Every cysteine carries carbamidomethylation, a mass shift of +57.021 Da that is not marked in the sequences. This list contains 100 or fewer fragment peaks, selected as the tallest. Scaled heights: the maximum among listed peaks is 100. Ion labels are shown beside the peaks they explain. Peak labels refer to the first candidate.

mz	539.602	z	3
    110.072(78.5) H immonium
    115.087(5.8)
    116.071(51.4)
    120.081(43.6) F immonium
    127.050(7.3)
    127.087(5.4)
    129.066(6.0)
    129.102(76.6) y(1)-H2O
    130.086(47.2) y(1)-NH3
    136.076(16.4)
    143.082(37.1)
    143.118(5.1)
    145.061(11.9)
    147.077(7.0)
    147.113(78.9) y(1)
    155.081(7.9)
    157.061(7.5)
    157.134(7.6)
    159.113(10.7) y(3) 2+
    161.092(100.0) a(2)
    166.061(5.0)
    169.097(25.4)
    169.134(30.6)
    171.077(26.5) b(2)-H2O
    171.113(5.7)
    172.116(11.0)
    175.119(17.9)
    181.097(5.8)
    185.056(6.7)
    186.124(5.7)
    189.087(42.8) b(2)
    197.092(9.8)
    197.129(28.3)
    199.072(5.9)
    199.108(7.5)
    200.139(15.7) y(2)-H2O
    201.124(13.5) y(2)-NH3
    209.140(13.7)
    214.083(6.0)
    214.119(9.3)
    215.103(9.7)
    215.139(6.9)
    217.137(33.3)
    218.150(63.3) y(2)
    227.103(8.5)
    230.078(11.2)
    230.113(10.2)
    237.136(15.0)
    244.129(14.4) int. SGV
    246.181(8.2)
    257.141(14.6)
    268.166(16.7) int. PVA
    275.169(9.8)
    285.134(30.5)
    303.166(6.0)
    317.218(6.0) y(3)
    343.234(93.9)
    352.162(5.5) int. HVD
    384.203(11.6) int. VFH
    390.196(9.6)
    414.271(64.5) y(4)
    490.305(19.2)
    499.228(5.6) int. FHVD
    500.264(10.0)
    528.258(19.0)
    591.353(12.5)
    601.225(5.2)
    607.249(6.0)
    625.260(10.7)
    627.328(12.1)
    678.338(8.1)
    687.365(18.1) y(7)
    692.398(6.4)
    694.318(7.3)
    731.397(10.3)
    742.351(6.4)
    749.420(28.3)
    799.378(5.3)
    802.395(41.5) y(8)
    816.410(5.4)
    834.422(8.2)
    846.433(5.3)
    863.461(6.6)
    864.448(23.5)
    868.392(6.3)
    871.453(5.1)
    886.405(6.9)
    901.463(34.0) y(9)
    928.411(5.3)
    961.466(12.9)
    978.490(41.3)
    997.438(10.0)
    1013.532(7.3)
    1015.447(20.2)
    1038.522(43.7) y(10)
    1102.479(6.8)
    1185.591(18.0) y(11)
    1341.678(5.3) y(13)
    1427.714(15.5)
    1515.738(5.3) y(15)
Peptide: TSSGVFHVDGSEPVAK
Match confidence: confident
Other candidates: none found
Calculated mass: 1615.7842 Da
Backbone bonds with an ion: 12 of 15
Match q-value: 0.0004
Measured neutral mass: 1615.784 Da
Residues the ladder does not order: G4-V5, G10-E12

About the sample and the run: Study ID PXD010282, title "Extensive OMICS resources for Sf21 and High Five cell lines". Species listed for the study: Spodoptera frugiperda and Trichoplusia ni. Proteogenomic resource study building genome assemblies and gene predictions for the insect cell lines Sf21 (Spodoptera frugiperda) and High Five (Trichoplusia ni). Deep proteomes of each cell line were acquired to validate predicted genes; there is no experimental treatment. Digestion of the proteins employed trypsin. Fragments with a clear isotope pattern were recalculated as singly charged ions.